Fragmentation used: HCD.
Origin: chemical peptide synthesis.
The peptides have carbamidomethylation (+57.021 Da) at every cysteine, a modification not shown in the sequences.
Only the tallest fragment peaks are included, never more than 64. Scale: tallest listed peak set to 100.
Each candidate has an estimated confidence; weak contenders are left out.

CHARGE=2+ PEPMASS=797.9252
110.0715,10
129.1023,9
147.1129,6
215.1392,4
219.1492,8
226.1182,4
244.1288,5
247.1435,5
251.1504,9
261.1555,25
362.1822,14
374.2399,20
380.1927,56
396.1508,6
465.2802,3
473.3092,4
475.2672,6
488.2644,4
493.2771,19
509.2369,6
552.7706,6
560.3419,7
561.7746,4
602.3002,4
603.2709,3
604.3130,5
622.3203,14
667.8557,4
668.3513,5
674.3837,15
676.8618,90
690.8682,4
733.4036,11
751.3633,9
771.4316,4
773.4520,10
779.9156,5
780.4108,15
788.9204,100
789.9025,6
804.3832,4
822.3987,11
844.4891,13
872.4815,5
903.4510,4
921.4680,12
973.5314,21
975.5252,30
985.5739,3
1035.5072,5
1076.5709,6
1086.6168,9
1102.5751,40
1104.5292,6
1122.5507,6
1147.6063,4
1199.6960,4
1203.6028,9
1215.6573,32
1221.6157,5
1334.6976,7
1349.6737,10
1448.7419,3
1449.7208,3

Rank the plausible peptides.
1. ELHLEEAVNSVLNK	firm

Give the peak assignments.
{"110.0715": "immonium H", "129.1023": "y1-H2O", "147.1129": "y1", "215.1392": "a2", "244.1288": "y2-NH3", "251.1504": "internal LH", "261.1555": "y2", "362.1822": "b3-H2O", "374.2399": "y3", "380.1927": "b3", "465.2802": "a4", "473.3092": "y4", "475.2672": "b4-H2O", "493.2771": "b4", "509.2369": "internal HLEE", "552.7706": "b10-H2O^2+", "560.3419": "y5", "561.7746": "b10^2+", "602.3002": "b11-H2O^2+", "604.3130": "b5-H2O", "622.3203": "b5", "667.8557": "b12^2+", "668.3513": "y12-NH3^2+", "674.3837": "y6", "676.8618": "y12^2+", "733.4036": "y13^2+", "751.3633": "b6", "773.4520": "y7", "788.9204": "p-H2O^2+", "804.3832": "b7-H2O", "822.3987": "b7", "844.4891": "y8", "903.4510": "b8-H2O", "921.4680": "b8", "973.5314": "y9", "1035.5072": "b9", "1102.5751": "y10", "1104.5292": "b10-H2O", "1122.5507": "b10", "1203.6028": "b11-H2O", "1215.6573": "y11", "1221.6157": "b11", "1334.6976": "b12", "1448.7419": "b13"}